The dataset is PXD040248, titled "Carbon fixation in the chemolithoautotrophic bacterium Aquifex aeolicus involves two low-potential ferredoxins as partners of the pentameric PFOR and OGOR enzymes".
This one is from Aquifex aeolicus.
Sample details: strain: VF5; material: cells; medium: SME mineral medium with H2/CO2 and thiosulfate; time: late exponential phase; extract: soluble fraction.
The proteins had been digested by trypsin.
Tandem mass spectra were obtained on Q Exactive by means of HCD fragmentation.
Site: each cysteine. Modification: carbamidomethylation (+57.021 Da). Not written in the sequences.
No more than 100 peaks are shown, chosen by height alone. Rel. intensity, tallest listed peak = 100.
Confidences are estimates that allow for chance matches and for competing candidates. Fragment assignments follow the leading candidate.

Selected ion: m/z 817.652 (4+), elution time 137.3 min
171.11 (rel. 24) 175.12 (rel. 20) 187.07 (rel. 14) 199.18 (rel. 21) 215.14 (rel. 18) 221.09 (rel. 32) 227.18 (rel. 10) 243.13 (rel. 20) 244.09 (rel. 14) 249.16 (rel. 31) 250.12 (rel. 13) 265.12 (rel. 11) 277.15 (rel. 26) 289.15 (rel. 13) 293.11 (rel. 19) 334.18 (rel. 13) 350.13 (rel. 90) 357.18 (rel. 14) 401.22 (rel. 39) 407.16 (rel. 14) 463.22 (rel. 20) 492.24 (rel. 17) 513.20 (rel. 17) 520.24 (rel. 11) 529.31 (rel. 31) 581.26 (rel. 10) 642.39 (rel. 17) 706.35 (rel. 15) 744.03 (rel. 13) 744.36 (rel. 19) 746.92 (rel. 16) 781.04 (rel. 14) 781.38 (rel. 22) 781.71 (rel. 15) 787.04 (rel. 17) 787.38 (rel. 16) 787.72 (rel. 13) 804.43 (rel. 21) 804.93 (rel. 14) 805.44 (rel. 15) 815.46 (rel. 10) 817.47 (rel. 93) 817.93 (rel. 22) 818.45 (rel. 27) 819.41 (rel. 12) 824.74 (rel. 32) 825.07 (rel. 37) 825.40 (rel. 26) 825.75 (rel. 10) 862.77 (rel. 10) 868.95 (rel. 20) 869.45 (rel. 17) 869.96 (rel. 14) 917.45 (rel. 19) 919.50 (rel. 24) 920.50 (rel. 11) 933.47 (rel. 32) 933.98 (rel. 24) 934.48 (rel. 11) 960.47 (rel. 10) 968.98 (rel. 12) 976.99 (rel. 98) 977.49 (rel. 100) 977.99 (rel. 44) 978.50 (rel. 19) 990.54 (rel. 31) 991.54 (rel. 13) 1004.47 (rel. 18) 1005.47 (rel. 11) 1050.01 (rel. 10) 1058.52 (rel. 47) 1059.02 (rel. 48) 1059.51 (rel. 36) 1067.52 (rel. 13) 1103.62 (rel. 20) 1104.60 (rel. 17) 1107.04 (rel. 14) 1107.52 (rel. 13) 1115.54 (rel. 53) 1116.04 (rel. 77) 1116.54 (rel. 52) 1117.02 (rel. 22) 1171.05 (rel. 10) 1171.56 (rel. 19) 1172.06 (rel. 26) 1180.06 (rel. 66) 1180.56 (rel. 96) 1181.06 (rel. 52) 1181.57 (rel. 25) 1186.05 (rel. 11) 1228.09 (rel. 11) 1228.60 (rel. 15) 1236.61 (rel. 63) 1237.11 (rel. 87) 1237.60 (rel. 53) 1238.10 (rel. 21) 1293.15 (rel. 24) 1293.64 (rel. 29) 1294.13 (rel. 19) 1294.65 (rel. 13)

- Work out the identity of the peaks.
  977.49 y16++ iso1; 976.99 y16++; 1180.56 y19++ iso1; 350.13 internal YGE; 1237.11 y20++ iso1; 1116.04 y18++ iso1; 1180.06 y19++; 1236.61 y20++; 1115.54 y18++; 1237.60 y20++ iso2; 1181.06 y19++ iso2; 1116.54 y18++ iso2; 1059.02 y17++ iso1; 1058.52 y17++; 977.99 y16++ iso2; 401.22 y3; 825.07 y20+++ iso1; 1059.51 y17++ iso2; 824.74 y20+++; 221.09 internal YG; 933.47 y15++; 990.54 y8; 249.16 internal IY-CO; 529.31 y4; 1293.64 y21++ iso1; 277.15 internal IY; 825.40 y20+++ iso2; 1172.06 y19-NH3++ iso1; 1181.57 y19++ iso3; 1293.15 y21++; 171.11 b2; 933.98 y15++ iso1; 919.50 y7; 1238.10 y20++ iso3; 199.18 internal LL-CO; 804.43 y13++; 243.13 internal LE; 175.12 y1; 868.95 y14++; 1103.62 y9; 463.22 internal IYGE; 1171.56 y19-NH3++; 978.50 y16++ iso3; 1294.13 y21++ iso2; 293.11 internal EY; 215.14 internal LE-CO; 513.20 internal YGEY; 787.04 y19+++; 869.45 y14++ iso1; 642.39 y5; 492.24 a5; 787.38 y19+++ iso1; 746.92 y12++; 1228.60 y20-NH3++ iso1; 869.96 y14++ iso2; 357.18 internal LEN; 187.07 internal GE; 244.09 internal EN; 1107.04 y18-NH3++; 407.16 internal ENY; 804.93 y13++ iso1; 991.54 y8 iso1; 787.72 y19+++ iso2; 1294.65 y21++ iso3; 744.03 y18+++; 334.18 b3; 934.48 y15++ iso2; 1228.09 y20-NH3++; 265.12 internal EY-CO; 520.24 b5; 920.50 y7 iso1; 227.18 internal LL; 1171.05 y19-H2O++; 1050.01 y17-NH3++

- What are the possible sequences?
  GIYGEYLLENYSEEDFNKLANYIKPER - 0.99

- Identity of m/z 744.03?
  The peak at m/z 744.03 belongs to y18+++, i.e. the last 18 residues (NYSEEDFNKLANYIKPER), charge 3+.